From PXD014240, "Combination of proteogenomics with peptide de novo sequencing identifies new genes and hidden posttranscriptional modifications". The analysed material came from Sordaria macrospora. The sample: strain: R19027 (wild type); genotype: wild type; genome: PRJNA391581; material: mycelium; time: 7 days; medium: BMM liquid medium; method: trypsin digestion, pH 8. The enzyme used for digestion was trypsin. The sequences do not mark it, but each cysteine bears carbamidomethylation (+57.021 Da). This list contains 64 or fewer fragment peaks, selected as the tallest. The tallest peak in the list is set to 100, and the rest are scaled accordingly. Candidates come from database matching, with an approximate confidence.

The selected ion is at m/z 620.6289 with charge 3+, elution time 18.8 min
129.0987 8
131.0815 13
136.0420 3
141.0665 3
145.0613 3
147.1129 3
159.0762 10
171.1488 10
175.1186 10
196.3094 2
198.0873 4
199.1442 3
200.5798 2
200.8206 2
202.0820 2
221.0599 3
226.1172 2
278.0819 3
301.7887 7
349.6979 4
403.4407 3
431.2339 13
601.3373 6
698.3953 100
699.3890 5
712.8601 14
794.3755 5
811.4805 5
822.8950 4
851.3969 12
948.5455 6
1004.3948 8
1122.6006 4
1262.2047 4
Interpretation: ASGGM(+31.99)SSQSSHLPGIGAQR (fairly confident, 90%)
Mods: dioxidation on M5; Error: +3.1 ppm; Backbone bonds with an ion: 11 of 18; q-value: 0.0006; Protein: Cullin-1 (SMACR_07196, A0A8S8ZRM1); Residues: 64-82; Precursor neutral mass: 1858.865 Da
Peaks accounted for:
mz,ion
131.0815,a2
141.0665,b2-H2O
145.0613,internal SG
159.0762,b2
175.1186,y1
198.0873,b3-H2O
202.0820,internal SGG
221.0599,internal GM(+31.99)
278.0819,internal GGM(+31.99)
349.6979,y7^2+
431.2339,y4
601.3373,y6
698.3953,y7
712.8601,y14^2+
794.3755,y15^2+
811.4805,y8
822.8950,y16^2+
851.3969,y17^2+
948.5455,y9
1122.6006,y11